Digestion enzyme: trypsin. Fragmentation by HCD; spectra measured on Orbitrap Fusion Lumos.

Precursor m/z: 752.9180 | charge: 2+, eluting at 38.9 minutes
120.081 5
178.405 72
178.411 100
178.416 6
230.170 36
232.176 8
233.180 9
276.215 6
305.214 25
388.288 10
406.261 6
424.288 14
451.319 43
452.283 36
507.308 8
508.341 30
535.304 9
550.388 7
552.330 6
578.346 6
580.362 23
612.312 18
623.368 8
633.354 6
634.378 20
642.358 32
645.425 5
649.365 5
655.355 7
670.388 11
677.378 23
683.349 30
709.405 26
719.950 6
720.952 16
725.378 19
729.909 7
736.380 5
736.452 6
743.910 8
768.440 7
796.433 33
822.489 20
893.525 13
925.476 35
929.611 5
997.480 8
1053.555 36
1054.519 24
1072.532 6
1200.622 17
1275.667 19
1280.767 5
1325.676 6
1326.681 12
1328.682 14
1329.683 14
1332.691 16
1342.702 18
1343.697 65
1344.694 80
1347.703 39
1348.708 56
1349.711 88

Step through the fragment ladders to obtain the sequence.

The precursor ion at m/z 752.9180 carries charge 2+, so its neutral mass is 1503.821 Da.

y series read C-terminus first; origin at water plus a proton (19.018):
y1 451.319: +432.301 = K(+304.21)
y2 580.362: +129.043 = E
y3 709.405: +129.043 = E
y4 822.489: +113.084 = L/I
y5 893.525: +71.036 = A
y6 1053.555: +160.030 = C(+57.02)
What is left from the last y ion to MH+: 451.27 = F with the terminal +304.21

b series, N-terminal residue first, counted from a proton (1.007):
b1 452.283: +451.276 = F with the terminal +304.21
b2 612.312: +160.029 = C(+57.02)
b3 683.349: +71.037 = A
b4 796.433: +113.084 = L/I
b5 925.476: +129.043 = E
b6 1054.519: +129.043 = E
How far from the last b ion to MH+ minus water? 432.30 = K(+304.21)

Peptide matched to the spectrum: [+304.2071]-FC[+57.0215]ALEEK[+304.2071], computed mass 1503.825 Da. Telling L from I takes more than these masses.

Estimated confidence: 99%
Annotated peaks: 451.32 is y1, 580.36 is y2, 709.41 is y3, 822.49 is y4, 893.53 is y5, 1053.56 is y6, 452.28 is b1, 612.31 is b2, 683.35 is b3, 796.43 is b4, 925.48 is b5, 1054.52 is b6, 424.29 is a1, 655.36 is a3, 768.44 is a4, 743.91 is parent-H2O++, 120.08 is imm. F, 305.21 is tag ion